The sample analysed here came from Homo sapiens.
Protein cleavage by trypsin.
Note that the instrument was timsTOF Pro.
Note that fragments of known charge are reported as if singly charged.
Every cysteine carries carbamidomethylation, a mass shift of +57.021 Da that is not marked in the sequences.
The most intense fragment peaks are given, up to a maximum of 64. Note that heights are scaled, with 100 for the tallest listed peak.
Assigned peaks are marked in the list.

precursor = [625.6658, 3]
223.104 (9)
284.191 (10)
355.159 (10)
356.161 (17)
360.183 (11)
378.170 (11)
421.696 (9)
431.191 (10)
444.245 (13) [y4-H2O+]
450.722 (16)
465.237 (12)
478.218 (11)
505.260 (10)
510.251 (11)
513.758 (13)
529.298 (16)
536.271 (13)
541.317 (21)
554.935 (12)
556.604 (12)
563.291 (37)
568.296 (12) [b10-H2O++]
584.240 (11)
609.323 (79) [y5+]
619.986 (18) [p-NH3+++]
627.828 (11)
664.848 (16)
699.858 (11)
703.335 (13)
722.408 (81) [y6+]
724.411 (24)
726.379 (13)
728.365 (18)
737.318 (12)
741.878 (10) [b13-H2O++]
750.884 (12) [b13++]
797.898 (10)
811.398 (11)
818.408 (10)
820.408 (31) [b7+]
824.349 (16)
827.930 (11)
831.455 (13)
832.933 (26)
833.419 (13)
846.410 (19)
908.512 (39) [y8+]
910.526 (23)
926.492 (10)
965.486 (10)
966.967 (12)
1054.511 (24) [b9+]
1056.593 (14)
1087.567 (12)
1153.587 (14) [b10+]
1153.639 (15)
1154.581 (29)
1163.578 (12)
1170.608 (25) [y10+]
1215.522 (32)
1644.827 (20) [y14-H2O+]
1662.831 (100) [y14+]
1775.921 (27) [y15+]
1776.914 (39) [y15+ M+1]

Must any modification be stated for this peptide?
Nope.

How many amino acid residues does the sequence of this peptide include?
It contains 16 residues.

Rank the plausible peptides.
VIAHFHDFSVLFSVEK
Conf.: 99%
Alternative assignments: -

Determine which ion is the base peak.
The ion y14+ accounts for m/z 1662.831: the last 14 residues (AHFHDFSVLFSVEK), charge 1+.